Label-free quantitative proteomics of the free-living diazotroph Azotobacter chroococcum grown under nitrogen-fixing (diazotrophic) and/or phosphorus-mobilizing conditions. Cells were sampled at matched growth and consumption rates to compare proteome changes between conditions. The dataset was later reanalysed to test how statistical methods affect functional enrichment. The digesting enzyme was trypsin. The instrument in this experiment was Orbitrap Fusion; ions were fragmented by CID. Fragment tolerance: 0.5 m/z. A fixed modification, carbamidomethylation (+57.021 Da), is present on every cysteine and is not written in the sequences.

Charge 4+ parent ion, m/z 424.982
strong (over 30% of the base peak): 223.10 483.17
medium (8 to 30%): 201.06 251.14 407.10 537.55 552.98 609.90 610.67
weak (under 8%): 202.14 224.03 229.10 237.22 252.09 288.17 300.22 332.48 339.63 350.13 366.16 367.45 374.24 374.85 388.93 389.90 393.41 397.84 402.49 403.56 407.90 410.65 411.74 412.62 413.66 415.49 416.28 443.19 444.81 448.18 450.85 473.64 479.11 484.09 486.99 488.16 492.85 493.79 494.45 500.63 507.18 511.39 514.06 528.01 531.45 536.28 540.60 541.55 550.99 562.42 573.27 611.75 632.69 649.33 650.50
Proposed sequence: SYDIPHVWPEAVRK
Confidence: high, 99%
Modifications: none
Chemical formula: C79H117N21O21
Share of listed intensity explained: 56%
Stretches of unproven order: P5-H6, V7-K14
Peak annotations: 483.17: y(12)+++; 223.10: a(2); 609.90: y(10)++; 537.55: y(13)+++; 407.10: b(7)++ or y(10)+++; 251.14: b(2); 492.85: y(8)++; 366.16: b(3)